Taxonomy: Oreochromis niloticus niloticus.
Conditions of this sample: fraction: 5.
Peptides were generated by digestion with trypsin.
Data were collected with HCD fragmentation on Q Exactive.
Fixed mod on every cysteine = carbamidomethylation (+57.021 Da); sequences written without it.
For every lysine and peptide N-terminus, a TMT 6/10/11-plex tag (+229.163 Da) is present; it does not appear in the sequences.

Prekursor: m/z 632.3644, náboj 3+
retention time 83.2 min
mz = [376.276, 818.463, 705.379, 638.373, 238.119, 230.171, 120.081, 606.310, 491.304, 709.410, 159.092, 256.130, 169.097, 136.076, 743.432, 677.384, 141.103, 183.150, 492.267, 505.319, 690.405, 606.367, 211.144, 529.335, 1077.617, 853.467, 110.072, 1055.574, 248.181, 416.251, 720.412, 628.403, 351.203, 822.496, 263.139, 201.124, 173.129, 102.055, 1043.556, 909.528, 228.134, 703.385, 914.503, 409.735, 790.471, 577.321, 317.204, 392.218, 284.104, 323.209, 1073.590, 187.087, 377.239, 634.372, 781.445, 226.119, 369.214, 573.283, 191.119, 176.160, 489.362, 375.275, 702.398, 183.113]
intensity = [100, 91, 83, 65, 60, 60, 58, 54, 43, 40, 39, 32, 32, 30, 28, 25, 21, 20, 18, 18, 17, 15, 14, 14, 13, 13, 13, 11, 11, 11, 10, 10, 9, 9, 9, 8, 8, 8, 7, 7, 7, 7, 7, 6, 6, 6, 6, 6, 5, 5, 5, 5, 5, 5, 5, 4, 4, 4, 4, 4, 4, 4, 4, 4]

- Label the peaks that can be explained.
  376.276 [y1], 818.463 [b5], 705.379 [b4], 638.373 [y3], 238.119 [int(PAS-H2O)], 230.171 [cleaved tag], 120.081 [immonium F], 606.310 [b3], 491.304 [y2], 709.410 [y4], 256.130 [int(PAS)], 169.097 [int(PA)], 677.384 [a4], 141.103 [int(PA-CO)], 183.150 [int(LP-CO)], 492.267 [b2], 211.144 [int(LP)], 1077.617 [y8], 1055.574 [b8-H2O], 822.496 [y5], 201.124 [int(SL)], 173.129 [int(SL-CO)], 909.528 [y6], 790.471 [a5], 1073.590 [b8], 377.239 [b1], 369.214 [int(LPAS)], 183.113 [int(SL-H2O)]

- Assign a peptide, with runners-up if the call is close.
  FDNVLPASLAFDK
Estimated confidence: secure
Runners-up: none

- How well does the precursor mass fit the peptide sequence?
  Calculated m/z: 632.3608; error: +5.7 ppm.